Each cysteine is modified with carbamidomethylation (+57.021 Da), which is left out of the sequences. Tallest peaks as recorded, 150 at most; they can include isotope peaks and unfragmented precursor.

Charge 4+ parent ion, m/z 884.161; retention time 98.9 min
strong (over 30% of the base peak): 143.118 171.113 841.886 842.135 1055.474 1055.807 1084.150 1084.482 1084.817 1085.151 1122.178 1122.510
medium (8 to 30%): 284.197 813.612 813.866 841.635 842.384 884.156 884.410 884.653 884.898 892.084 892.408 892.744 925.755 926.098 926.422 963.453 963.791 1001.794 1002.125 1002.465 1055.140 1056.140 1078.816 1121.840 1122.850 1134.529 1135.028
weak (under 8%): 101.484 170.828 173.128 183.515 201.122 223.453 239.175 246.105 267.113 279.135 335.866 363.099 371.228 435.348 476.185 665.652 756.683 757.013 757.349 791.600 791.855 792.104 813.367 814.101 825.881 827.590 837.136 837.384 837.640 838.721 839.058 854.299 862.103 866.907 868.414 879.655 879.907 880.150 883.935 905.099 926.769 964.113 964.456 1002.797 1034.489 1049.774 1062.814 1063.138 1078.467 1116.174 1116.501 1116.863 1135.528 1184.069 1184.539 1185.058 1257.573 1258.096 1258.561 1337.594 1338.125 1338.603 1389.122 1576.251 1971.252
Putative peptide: AVLSCDLTCFVGSEDIAKDM(+15.99)EAWKDVTSGNAK, 90%
Mods: oxidation on M20 | Molecular formula: C149H237N39O54S3 | Theoretical neutral mass: 3532.6160 Da | Intensity explained: 82% | Bonds covered: 11 of 31 | From protein: S-acyl fatty acid synthase thioesterase, medium chain (OLAH, Q9NV23) | Precursor neutral mass: 3532.615 Da | Order taken from the database: A1-V2, G12-E14, D15-K32
Ions assigned: [(665.652, "y18^3+"), (1134.529, "y21^2+"), (756.683, "y21^3+"), (1184.069, "y22^2+"), (1257.573, "y23^2+"), (838.721, "y23^3+"), (1337.594, "y24^2+"), (892.084, "y24^3+"), (925.755, "y25^3+"), (963.453, "y26^3+"), (1001.794, "y27^3+"), (1055.140, "y28^3+"), (1084.150, "y29^3+"), (813.367, "y29^4+"), (1121.840, "y30^3+"), (841.635, "y30^4+"), (171.113, "b2"), (284.197, "b3"), (371.228, "b4"), (201.122, "y2-NH3"), (143.118, "a2"), (879.655, "prec-H2O^4+"), (879.907, "prec-NH3^4+"), (884.156, "prec^4+"), (363.099, "internal-SCD"), (757.013, "y21^3+ isotope"), (757.349, "y21^3+ 2nd isotope"), (813.612, "y29^4+ isotope"), (813.866, "y29^4+ 2nd isotope"), (839.058, "y23^3+ isotope"), (841.886, "y30^4+ isotope"), (842.135, "y30^4+ 2nd isotope"), (842.384, "y30^4+ 3rd isotope"), (880.150, "prec-NH3^4+ isotope"), (884.410, "prec^4+ isotope"), (884.653, "prec^4+ 2nd isotope"), (884.898, "prec^4+ 3rd isotope"), (926.098, "y25^3+ isotope"), (963.791, "y26^3+ isotope"), (1002.125, "y27^3+ isotope"), (1002.465, "y27^3+ 2nd isotope"), (1002.797, "y27^3+ 3rd isotope"), (1055.474, "y28^3+ isotope"), (1055.807, "y28^3+ 2nd isotope"), (1056.140, "y28^3+ 3rd isotope"), (1084.482, "y29^3+ isotope"), (1084.817, "y29^3+ 2nd isotope"), (1085.151, "y29^3+ 3rd isotope"), (1122.178, "y30^3+ isotope"), (1122.510, "y30^3+ 2nd isotope"), (1122.850, "y30^3+ 3rd isotope"), (1135.028, "y21^2+ isotope"), (1135.528, "y21^2+ 2nd isotope")]

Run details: Sample organism: Homo sapiens. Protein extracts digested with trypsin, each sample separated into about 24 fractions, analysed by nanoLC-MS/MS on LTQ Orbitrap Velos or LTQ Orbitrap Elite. The proteins had been digested by trypsin. Fragmentation method: HCD.